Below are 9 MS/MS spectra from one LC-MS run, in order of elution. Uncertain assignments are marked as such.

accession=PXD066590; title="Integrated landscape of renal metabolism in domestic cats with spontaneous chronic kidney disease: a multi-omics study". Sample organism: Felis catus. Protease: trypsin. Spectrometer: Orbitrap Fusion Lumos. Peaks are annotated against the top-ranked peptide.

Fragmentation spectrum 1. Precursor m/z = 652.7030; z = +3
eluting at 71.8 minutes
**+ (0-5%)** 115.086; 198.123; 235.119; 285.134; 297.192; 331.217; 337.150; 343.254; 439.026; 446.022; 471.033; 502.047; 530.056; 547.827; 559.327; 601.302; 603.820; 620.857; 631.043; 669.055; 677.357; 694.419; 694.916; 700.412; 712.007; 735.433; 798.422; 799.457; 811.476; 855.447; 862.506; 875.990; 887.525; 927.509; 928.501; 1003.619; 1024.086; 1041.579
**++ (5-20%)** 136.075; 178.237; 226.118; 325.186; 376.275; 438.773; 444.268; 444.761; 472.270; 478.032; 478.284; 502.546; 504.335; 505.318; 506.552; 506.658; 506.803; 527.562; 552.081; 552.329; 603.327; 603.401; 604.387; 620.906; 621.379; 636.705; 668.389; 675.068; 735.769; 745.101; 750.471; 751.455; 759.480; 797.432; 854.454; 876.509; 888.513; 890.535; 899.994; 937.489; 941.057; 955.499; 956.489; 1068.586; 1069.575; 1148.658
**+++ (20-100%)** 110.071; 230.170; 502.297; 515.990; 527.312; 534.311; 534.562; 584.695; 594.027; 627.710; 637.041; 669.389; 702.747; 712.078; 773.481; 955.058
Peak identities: 230.170 (intact tag), 110.071 (imm(H)), 751.455 (y4), 604.387 (y3), 1068.586 (b9), 376.275 (y1), 955.499 (b8), 444.761 (y5(2+)), 505.318 (y2), 797.432 (b6), 668.389 (b5), 472.270 (b3), 888.513 (y5), 937.489 (b8-H2O), 603.327 (b10(2+)), 854.454 (b7), 927.509 (a8)
Best hit: [+229.1629]-GQGPVEGTIHFVQ[+0.9840]K[+229.1629]
How sure: highly likely
Mods: a TMT 6/10/11-plex tag on the N-terminus, deamidation on Q13 and a TMT 6/10/11-plex tag on K14
Protein: Superoxide dismutase [Cu-Zn] (A0ABI7XFM9)

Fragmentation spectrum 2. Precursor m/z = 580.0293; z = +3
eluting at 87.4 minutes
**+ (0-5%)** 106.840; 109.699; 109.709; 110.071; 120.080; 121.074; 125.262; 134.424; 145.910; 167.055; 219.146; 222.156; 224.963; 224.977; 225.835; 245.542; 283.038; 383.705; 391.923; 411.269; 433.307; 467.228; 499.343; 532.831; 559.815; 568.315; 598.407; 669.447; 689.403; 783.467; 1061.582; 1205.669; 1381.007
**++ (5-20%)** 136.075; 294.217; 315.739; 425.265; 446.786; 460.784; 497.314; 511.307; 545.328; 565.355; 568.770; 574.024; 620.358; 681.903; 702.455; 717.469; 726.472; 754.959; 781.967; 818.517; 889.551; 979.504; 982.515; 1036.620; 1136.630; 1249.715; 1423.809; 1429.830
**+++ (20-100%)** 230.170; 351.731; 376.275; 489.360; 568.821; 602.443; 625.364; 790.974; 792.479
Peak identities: 568.821 (b6(2+)), 351.731 (b2(2+)), 376.275 (y1), 625.364 (b7(2+)), 489.360 (y2), 230.170 (intact tag), 602.443 (y3), 574.024 (parent-H2O(3+)), 1036.620 (y7), 425.265 (b3(2+)), 717.469 (y4), 460.784 (b4(2+)), 1136.630 (b6), 511.307 (b5(2+)), 681.903 (b8(2+)), 818.517 (y5), 889.551 (y6), 294.217 (b1(2+)), 702.455 (b2), 1249.715 (b7), 120.080 (imm(F)), 559.815 (b6-H2O(2+))
Best hit: [+229.1629]-K[+229.1629]DFATDIIK[+229.1629]
How sure: almost certain
Mods: a TMT 6/10/11-plex tag on the N-terminus, a TMT 6/10/11-plex tag on K1 and a TMT 6/10/11-plex tag on K9
Protein: inorganic diphosphatase (PPA1, A0ABI7YW96)

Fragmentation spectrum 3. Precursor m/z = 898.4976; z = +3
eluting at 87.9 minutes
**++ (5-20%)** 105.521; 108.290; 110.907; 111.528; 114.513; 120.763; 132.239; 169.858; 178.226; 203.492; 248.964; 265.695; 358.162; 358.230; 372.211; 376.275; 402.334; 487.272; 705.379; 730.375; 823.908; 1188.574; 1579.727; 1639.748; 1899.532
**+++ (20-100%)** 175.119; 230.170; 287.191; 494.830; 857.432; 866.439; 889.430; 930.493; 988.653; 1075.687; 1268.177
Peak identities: 988.653 (y5), 230.170 (intact tag), 494.830 (y5(2+)), 1075.687 (y6), 930.493 (b6), 487.272 (b2), 1188.574 (b8), 376.275 (y1), 358.230 (b1), 358.162 (int VEE), 730.375 (b4)
Best hit: [+229.1629]-QEWGTVEEVSGSVSPGTK[+229.1629]K[+229.1629] isolated at M+1
How sure: highly likely
Mods: a TMT 6/10/11-plex tag on the N-terminus, a TMT 6/10/11-plex tag on K18 and a TMT 6/10/11-plex tag on K19
Protein: Fibrinogen alpha chain (FGA, A0ABI7Z0H7)

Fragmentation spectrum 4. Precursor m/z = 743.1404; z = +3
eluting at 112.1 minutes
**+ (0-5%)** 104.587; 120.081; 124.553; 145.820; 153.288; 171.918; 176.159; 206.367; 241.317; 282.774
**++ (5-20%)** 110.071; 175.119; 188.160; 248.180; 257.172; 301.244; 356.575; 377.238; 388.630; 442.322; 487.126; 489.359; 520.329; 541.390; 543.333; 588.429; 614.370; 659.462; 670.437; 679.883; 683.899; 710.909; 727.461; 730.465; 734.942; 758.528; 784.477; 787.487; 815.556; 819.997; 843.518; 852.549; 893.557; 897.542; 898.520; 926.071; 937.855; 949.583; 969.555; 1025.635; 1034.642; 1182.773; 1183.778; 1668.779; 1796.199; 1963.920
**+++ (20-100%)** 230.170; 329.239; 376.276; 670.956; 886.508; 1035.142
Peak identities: 670.956 (y9(2+)), 230.170 (intact tag), 886.508 (b6), 376.276 (y1), 329.239 (b1), 819.997 (b12(2+)), 489.359 (y2), 442.322 (b2), 784.477 (b11(2+)), 734.942 (b10(2+)), 301.244 (a1), 949.583 (y14(2+)), 541.390 (b3), 659.462 (y4), 670.437 (b4), 926.071 (b14(2+)), 815.556 (y6), 843.518 (y12(2+)), 588.429 (y3), 758.528 (y5)
Best hit: [+229.1629]-VLVETDPAK[+229.1629]GVAVIK[+229.1629] isolated at M+1
How sure: almost certain
Mods: a TMT 6/10/11-plex tag on the N-terminus, a TMT 6/10/11-plex tag on K9 and a TMT 6/10/11-plex tag on K15
Protein: Enoyl-CoA delta isomerase 1 (ECI1, A0ABI7WFY7)

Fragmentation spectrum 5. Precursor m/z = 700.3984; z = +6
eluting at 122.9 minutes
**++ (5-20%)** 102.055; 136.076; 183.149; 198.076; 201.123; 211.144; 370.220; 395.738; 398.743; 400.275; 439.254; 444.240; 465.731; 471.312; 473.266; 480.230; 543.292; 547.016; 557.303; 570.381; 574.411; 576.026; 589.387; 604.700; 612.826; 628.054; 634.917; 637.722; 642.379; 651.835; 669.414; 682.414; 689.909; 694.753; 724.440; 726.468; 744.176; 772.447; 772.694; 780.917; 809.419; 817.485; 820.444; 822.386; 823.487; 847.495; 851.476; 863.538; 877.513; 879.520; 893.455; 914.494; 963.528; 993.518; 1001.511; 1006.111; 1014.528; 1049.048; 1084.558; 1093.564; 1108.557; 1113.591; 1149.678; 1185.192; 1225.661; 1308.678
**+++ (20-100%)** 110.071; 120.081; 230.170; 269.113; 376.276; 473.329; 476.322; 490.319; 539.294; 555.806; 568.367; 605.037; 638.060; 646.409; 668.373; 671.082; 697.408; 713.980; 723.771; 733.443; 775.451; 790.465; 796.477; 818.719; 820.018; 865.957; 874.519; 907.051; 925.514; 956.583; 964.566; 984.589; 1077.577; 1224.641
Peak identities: 697.408 (b5), 476.322 (y8(3+)), 605.037 (y12(3+)), 638.060 (y13(3+)), 713.980 (y8(2+)), 230.170 (intact tag), 376.276 (y1), 907.051 (y12(2+)), 790.465 (y18(3+)), 956.583 (y13(2+)), 671.082 (y14(3+)), 110.071 (imm(H)), 796.477 (b6), 820.018 (y10(2+)), 723.771 (y16(3+)), 925.514 (b7), 568.367 (b4), 914.494 (b16(2+)), 879.520 (y21(3+)), 1006.111 (y14(2+)), 1084.558 (b20-H2O(2+)), 102.055 (imm(E)), 1049.048 (b19-H2O(2+)), 694.753 (y15(3+)), 400.275 (b2), 780.917 (b13(2+)), 183.149 (int PI-CO), 1185.192 (y18(2+)), 669.414 (a5), 823.487 (y19(3+)), 1149.678 (y17(2+)), 1093.564 (b20(2+)), 1014.528 (b18(2+)), 863.538 (y11(2+)), 547.016 (y10(3+)), 211.144 (int PI), 576.026 (y11(3+)), 820.444 (b14-H2O(2+)), 574.411 (y3)
Best hit: [+229.1629]-IGPAEVENALAEHPAVAESAVVSSPDPIRK[+229.1629]EVVK[+229.1629] isolated at M+1
How sure: almost certain
Mods: a TMT 6/10/11-plex tag on the N-terminus, a TMT 6/10/11-plex tag on K30 and a TMT 6/10/11-plex tag on K34
Protein: medium-chain acyl-CoA ligase (ACSM1, A0ABI7Z394)

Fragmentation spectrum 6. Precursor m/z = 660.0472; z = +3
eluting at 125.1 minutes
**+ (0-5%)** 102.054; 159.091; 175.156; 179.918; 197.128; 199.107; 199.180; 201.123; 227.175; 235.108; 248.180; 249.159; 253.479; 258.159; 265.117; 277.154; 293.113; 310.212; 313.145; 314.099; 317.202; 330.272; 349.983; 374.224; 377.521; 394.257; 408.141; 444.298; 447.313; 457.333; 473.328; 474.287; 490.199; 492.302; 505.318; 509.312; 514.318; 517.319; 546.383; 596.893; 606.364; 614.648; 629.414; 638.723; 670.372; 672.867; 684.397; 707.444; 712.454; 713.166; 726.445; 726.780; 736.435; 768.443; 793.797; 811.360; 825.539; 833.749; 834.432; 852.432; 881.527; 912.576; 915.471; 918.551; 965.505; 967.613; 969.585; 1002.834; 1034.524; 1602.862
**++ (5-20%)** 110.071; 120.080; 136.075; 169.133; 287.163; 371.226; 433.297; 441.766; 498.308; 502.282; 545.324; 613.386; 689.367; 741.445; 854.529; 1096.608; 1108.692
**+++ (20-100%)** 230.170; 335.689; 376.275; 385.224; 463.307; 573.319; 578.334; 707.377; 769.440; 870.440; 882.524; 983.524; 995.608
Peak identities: 376.275 (y1), 230.170 (intact tag), 433.297 (y2), 613.386 (b4), 712.454 (b5), 546.383 (y3), 514.318 (b3), 825.539 (b6), 912.576 (b7), 969.585 (b8), 629.414 (y4-CH4SO)
Best hit: [+229.1629]-VGQVVLSGVDTM[+15.9949]LGK[+229.1629] isolated at M+1
How sure: about even

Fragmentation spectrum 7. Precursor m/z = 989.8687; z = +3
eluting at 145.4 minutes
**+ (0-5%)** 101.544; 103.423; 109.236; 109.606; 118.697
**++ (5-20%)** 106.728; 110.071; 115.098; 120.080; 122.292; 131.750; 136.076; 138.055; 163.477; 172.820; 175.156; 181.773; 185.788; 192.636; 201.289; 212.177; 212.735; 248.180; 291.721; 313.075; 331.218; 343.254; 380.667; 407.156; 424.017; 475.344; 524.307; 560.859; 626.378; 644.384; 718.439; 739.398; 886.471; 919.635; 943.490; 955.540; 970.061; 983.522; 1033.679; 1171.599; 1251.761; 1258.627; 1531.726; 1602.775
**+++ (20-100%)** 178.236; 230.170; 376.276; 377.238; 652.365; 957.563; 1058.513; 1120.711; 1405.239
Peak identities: 230.170 (intact tag), 1058.513 (b7), 376.276 (y1), 1120.711 (y6), 377.238 (b1), 652.365 (b3), 739.398 (b4), 475.344 (y2), 718.439 (y9(2+)), 524.307 (b2), 1251.761 (y7), 120.080 (imm(F)), 1531.726 (b12), 1171.599 (b8), 1602.775 (b13), 886.471 (b5), 560.859 (y6(2+)), 1033.679 (y5), 626.378 (y7(2+)), 919.635 (y4), 1258.627 (b9), 943.490 (b6), 407.156 (int SFGD)
Best hit: [+229.1629]-FFQSFGDLSSADAIMSNSK[+229.1629]VK[+229.1629] isolated at M+1
How sure: almost certain
Mods: a TMT 6/10/11-plex tag on the N-terminus, a TMT 6/10/11-plex tag on K19 and a TMT 6/10/11-plex tag on K21
Protein: Globin A1 (GLNA1, M3WVZ4)

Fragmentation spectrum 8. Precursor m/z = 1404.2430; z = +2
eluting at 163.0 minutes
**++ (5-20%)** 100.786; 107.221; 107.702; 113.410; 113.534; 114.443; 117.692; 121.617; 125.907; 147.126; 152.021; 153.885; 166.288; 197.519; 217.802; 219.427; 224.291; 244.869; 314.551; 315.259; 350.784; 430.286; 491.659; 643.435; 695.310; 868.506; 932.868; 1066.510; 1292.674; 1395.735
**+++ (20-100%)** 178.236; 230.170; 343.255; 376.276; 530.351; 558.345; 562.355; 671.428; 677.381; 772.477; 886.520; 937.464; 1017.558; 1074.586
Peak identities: 562.355 (y2), 230.170 (intact tag), 558.345 (b3), 886.520 (b6), 671.428 (b4), 343.255 (b1), 376.276 (y1), 937.464 (y5), 1017.558 (b7), 772.477 (b5), 677.381 (y3), 1074.586 (b8), 530.351 (a3), 430.286 (b2), 643.435 (a4), 1292.674 (y8), 868.506 (b6-H2O), 315.259 (a1), 1066.510 (y6)
Best hit: [+229.1629]-ISQLTNMGPTELLIEMEDWK[+229.1629] isolated at M+1
How sure: almost certain
Mods: a TMT 6/10/11-plex tag on the N-terminus and a TMT 6/10/11-plex tag on K20
Protein: Fibrinogen beta chain (FGB, A0ABI7Z0Z5)

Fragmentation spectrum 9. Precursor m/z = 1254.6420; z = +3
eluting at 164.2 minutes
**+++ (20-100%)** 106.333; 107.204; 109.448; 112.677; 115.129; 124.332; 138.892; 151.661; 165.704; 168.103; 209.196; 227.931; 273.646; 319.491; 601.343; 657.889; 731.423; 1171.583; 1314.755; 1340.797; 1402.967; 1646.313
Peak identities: 657.889 (b7(2+)), 1314.755 (b7), 601.343 (b6(2+)), 731.423 (b8(2+))
Best hit: [+229.1629]-K[+229.1629]EEENLLFYSVYEAMAFAEEYQNQK[+229.1629] isolated at M+1
How sure: about even